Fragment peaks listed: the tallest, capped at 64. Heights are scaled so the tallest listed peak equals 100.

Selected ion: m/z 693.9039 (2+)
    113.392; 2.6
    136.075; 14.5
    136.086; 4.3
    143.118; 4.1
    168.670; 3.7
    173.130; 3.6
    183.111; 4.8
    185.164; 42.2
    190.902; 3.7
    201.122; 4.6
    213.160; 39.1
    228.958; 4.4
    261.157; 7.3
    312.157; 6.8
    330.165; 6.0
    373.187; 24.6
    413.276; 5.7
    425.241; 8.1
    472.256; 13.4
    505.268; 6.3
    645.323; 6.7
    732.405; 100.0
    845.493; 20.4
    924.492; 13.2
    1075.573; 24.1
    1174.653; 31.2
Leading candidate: IVVTEIPFQVNK
Est. probability: 99%
Also possible: nothing close
Formula: C65H107N15O18; Calculated mass: 1385.7919 Da; Mass error: +1.0 ppm; Precursor neutral mass: 1385.793 Da; Stretches of unproven order: I1-V2, P7-V10, N11-K12
Assigned peaks:
173.13 → int VT-CO
183.11 → int VT-H2O
185.16 → a2
201.12 → int VT
213.16 → b2
261.16 → y2
312.16 → int VTE-H2O
330.17 → int VTE
373.19 → int PFQ
413.28 → b4
472.26 → int PFQV
732.41 → y6
845.49 → y7
1075.57 → y9
1174.65 → y10

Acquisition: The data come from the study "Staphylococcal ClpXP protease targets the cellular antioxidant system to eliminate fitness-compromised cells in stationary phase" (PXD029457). This one is from Staphylococcus aureus. 100 µg protein reduced (DTT), alkylated (iodoacetamide), trypsin digested, C18 cleaned; 500 ng on 50 cm PepMap C18 nanoLC, 155 min gradient; Orbitrap Fusion Lumos DDA, HCD, MS1 120k, MS2 30k. Cleaved with trypsin. Acquisition was done on Orbitrap Fusion Lumos.